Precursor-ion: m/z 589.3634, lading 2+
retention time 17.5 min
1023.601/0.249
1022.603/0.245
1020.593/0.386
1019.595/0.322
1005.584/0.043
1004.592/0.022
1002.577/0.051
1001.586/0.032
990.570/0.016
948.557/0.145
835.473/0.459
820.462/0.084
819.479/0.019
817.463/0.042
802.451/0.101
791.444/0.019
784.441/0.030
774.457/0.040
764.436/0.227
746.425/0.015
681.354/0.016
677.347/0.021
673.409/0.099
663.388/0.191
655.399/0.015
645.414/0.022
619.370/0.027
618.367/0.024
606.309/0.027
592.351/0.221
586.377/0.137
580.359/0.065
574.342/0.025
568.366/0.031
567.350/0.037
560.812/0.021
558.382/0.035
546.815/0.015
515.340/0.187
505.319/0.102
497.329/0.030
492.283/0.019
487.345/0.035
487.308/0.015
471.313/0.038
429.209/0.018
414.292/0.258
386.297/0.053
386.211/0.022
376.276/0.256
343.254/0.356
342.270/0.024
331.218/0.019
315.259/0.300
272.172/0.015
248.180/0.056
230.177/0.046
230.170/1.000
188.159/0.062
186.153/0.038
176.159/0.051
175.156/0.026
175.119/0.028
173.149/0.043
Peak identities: 376.276 y1 | 505.319 y2 | 592.351 y3 | 663.388 y4 | 764.436 y5 | 835.473 y6 | 343.254 b1 | 414.292 b2 | 515.340 b3 | 586.377 b4 | 673.409 b5 | 802.451 b6 | 487.308 y2-H2O | 574.342 y3-H2O | 746.425 y5-H2O | 817.463 y6-H2O | 497.329 b3-H2O | 568.366 b4-H2O | 655.399 b5-H2O | 784.441 b6-H2O | 315.259 a1 | 386.297 a2 | 487.345 a3 | 558.382 a4 | 645.414 a5 | 774.457 a6 | 580.359 precursor-H2O^2 | 230.170 intact tag
Proposed peptides:
1. [TMT6plex]-LATASEK[TMT6plex], 0.80
2. [TMT6plex]-IATASEK[TMT6plex], 0.15
I/L variants: identical fragment masses.
Precursor neutral mass: 1176.712 Da

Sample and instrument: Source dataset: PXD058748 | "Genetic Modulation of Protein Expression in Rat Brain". Sampled organism(s): Rattus norvegicus. Conditions of this sample: material: whole brain. The proteins had been digested by trypsin. Tandem mass spectra were obtained on Orbitrap Fusion by means of HCD fragmentation.